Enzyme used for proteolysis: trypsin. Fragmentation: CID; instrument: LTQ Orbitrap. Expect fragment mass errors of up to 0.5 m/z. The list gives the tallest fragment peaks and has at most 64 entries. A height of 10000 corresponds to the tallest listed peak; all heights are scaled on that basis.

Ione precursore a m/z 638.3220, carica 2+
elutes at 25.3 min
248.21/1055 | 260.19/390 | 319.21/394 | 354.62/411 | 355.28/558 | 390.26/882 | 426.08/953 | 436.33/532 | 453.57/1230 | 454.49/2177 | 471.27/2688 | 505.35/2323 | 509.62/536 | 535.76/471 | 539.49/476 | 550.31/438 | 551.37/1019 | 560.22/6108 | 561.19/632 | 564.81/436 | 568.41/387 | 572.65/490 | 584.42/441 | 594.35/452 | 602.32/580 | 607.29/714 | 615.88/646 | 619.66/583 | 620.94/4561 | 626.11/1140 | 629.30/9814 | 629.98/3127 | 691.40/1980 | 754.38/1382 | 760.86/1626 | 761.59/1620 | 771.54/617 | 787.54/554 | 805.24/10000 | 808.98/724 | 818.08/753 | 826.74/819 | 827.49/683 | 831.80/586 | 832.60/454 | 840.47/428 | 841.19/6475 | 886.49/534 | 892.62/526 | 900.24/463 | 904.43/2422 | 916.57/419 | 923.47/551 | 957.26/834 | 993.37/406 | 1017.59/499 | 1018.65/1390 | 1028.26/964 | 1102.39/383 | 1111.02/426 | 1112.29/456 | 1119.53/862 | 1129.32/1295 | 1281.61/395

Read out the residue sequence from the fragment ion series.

The precursor at m/z 638.3220, charge 2+, has a neutral mass of 1274.629 Da.

y series (read from the C-terminus; start 19.018, water plus a proton):
y2 248.21: +229.19 = a gap that could be D + N, or K/Q + T
y3 319.21: +71.00 = A
y4 390.26: +71.05 = A
y5 505.35: +115.09 = D
y6 691.40: +186.05 = W
y7 805.24: +113.84 = N
y8 904.43: +99.19 = V
y9 1018.65: +114.22 = N
y10 1119.53: +100.88 = T
Remaining mass between the last y ion and MH+: 156.11 = a gap that could be R, or G + V

In the b series, reading runs from the N-terminus and begins at a proton (1.007):
b ion 471.27: +470.26 = a stretch that the mass alone does not identify
b ion 771.54: +300.27 = a gap that could be H + Y, or N + W
b ion 957.26: +185.72 = a gap that could be W, or A + D, or E + G, or S + V
b ion 1028.26: +71.00 = A
b ion 1129.32: +101.06 = T
Spacing between the final b ion and MH+ minus water: 128.31 = K/Q

So far the sequence reads <gap 156.11>TNVNWDAAT(K/Q), with masses in place of the unread parts.

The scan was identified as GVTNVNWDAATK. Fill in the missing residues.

- GV: calculated 156.090, observed 156.11
Whole peptide: calculated 1274.626 Da, measured 1274.629.

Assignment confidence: 99%
Fragment assignments: 248.21 = y2, 319.21 = y3, 355.28 = b4-NH3, 390.26 = y4, 471.27 = b5, 505.35 = y5, 551.37 = y10-H2O²⁺, 560.22 = y10²⁺, 568.41 = b6-NH3, 629.30 = precursor-H2O²⁺, 691.40 = y6, 754.38 = b7-NH3, 771.54 = b7, 805.24 = y7, 904.43 = y8, 957.26 = b9, 1018.65 = y9, 1028.26 = b10, 1119.53 = y10, 1129.32 = b11